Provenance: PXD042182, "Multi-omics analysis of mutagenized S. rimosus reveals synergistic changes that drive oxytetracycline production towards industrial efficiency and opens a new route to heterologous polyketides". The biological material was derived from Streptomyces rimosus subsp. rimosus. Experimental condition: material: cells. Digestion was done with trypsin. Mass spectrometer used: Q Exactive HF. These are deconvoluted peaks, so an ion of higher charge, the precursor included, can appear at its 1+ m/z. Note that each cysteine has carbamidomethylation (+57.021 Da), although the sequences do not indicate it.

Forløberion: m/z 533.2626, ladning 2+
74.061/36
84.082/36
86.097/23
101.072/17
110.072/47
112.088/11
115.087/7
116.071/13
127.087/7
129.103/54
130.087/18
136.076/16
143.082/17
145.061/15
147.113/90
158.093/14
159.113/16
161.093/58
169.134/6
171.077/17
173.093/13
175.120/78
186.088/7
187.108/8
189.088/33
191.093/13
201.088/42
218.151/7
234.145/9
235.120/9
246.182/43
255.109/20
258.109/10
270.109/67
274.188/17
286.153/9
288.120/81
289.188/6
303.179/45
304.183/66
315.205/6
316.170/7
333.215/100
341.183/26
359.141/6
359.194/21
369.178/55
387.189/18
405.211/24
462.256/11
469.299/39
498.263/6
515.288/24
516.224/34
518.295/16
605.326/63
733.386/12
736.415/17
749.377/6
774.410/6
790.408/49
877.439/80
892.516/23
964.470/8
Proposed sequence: TSSGQSLTER
P(correct): 0.99
Mods: none; Calculated monoisotopic mass: 1064.5098 Da; Precursor error: +0.8 ppm; Taxon: Streptomyces rimosus
Fragment ions:
74.06,a1
86.10,imm L/I
101.07,imm Q
112.09,imm R-NH3
158.09,y1-NH3
161.09,a2
171.08,b2-H2O
175.12,y1
189.09,b2
258.11,b3-H2O
286.15,y2-H2O
405.21,y3
518.30,y4
605.33,y5
733.39,y6
790.41,y7
877.44,y8
964.47,y9